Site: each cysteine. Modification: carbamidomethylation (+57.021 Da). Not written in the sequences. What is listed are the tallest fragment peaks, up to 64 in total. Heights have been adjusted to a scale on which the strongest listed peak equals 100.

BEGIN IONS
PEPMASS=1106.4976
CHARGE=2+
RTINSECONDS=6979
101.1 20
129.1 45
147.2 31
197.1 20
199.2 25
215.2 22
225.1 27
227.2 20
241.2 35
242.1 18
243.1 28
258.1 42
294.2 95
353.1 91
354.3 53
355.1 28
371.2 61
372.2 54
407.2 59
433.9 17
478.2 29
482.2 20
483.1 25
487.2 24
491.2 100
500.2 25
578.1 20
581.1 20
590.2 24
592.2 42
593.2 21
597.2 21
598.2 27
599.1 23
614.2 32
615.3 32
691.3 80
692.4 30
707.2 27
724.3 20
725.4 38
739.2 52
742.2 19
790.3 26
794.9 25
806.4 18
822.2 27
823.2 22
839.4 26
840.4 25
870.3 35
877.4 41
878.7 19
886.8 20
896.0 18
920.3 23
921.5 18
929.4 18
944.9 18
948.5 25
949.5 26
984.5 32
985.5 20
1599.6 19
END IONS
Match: ELQENQDEIENMM[+15.9949]NAIFK (prob. 0.90)
Mods: oxidation on M13 | Error: -0.8 ppm | Share of listed intensity explained: 45% | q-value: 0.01
Labelled peaks: {"129.1": "y1-H2O", "147.2": "y1", "215.2": "a2", "225.1": "b2-H2O", "243.1": "b2", "294.2": "y2", "353.1": "b3-H2O", "371.2": "b3", "407.2": "y3", "478.2": "y4", "482.2": "b4-H2O", "483.1": "b4-NH3", "500.2": "b4", "592.2": "y5", "593.2": "y5 isotope", "597.2": "b5-NH3", "614.2": "b5", "724.3": "b6-H2O", "725.4": "b6-NH3", "739.2": "y6", "742.2": "b6", "839.4": "b7-H2O", "870.3": "y7", "984.5": "y8", "985.5": "y8 isotope"}

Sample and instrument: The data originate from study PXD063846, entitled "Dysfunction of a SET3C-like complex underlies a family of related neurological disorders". Derived from Mus musculus. Conditions of this sample: material: cells; treatment: bait: wild-type EGFP-ANKRD11. Digested with trypsin. Fragment ions were generated by HCD. Fragment tolerance: 0.5 m/z.